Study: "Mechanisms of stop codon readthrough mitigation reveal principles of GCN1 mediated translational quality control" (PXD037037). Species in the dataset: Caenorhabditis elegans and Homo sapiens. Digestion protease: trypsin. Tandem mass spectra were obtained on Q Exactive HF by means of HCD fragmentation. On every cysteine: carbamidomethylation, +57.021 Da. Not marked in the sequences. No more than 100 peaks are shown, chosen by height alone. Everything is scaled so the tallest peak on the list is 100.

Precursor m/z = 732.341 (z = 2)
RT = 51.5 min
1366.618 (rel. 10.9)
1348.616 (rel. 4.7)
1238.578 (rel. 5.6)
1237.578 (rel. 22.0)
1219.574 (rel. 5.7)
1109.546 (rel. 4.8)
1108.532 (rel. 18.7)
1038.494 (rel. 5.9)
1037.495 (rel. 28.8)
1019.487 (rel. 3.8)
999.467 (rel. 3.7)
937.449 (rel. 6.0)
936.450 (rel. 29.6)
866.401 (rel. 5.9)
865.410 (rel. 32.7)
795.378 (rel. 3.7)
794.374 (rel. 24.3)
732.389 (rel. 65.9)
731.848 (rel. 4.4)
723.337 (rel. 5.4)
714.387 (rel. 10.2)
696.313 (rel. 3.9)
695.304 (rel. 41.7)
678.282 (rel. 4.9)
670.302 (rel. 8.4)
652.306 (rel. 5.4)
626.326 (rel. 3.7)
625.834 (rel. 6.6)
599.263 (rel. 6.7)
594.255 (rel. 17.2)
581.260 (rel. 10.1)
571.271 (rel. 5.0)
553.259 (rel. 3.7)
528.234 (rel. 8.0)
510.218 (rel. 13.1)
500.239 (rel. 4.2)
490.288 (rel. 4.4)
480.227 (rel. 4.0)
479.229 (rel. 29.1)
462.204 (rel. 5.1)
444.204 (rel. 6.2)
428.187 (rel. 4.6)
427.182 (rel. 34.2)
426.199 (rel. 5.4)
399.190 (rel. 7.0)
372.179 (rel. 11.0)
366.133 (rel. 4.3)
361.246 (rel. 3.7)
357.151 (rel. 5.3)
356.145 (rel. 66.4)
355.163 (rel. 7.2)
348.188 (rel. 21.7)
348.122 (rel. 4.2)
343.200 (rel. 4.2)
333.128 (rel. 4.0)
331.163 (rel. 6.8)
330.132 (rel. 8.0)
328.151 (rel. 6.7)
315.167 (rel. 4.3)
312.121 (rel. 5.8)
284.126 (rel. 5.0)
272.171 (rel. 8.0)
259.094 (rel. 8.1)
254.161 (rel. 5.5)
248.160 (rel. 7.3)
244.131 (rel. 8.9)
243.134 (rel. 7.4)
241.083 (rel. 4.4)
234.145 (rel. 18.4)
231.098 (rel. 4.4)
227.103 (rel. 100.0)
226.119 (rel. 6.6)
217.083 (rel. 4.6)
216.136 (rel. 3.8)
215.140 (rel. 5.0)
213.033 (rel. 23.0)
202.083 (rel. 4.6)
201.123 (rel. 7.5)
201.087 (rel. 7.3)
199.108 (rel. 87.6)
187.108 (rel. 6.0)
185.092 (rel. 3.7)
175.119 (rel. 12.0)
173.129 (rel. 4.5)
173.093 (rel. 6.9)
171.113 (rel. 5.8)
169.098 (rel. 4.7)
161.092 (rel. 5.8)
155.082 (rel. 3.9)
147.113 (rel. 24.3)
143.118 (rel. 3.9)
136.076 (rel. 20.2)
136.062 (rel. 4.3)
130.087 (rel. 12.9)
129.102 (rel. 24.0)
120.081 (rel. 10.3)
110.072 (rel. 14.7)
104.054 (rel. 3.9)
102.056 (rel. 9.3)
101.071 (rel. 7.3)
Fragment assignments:
| m/z | ion |
|---|---|
| 227.103 | b2 |
| 199.108 | a2 |
| 356.145 | b3 |
| 695.304 | y6 |
| 427.182 | b4 |
| 865.410 | y8 |
| 936.450 | y9 |
| 479.229 | y4 |
| 1037.495 | y10 |
| 794.374 | y7 |
| 147.113 | y1 |
| 129.102 | y1-H2O |
| 1237.578 | y12 |
| 348.188 | y3 |
| 1108.532 | y11 |
| 234.145 | y2 |
| 594.255 | y5 |
| 510.218 | b5-H2O |
| 130.087 | y1-NH3 |
| 1366.618 | y13 |
| 581.260 | b6-H2O |
| 102.056 | imm E |
| 244.131 | ATA internal |
| 670.302 | b7 |
| 259.094 | EE internal |
| 528.234 | b5 |
| 330.132 | EEA internal |
| 201.123 | VT internal |
| 201.087 | EA internal |
| 399.190 | a4 |
| 173.093 | AT internal |
| 331.163 | y3-NH3 |
| 328.151 | a3 |
| 599.263 | b6 |
| 226.119 | ATA-H2O internal |
| 937.449 | y9 iso1 |
| 1038.494 | y10 iso1 |
| 171.113 | AV internal |
| 312.121 | EEA-H2O internal |
| 1219.574 | y12-H2O |
| 1238.578 | y12 iso1 |
| 723.337 | parent-H2O++ |
| 357.151 | b3 iso1 |
| 462.204 | y4-NH3 |
| 571.271 | a6 |
| 678.282 | y6-NH3 |
| 1348.616 | y13-H2O |
| 428.187 | b4 iso1 |
| 217.083 | TD internal |
| 202.083 | NS internal |
| 173.129 | VT-CO internal |
| 231.098 | EE-CO internal |
| 241.083 | EE-H2O internal |
| 315.167 | ATAA internal |
| 343.200 | TAAV internal |
| 500.239 | a5 |
| 348.122 | TDM internal |
| 155.082 | AT-H2O internal |
| 104.054 | imm M |
| 696.313 | y6 iso1 |
| 143.118 | AV-CO internal |
| 1019.487 | y10-H2O |
| 216.136 | y2-H2O |
| 795.378 | y7 iso1 |
Best hit: PEEATAAVTDMNSK
Match probability: 99%
Alternatives: none
Mods: none
Elemental formula: C59H98N16O25S
Protein: Polyadenylate-binding protein (pab-2, Q19579)
Residues: 393-406
Organism: Caenorhabditis elegans
Neutral mass: 1462.667 Da
Order not shown by the fragments: none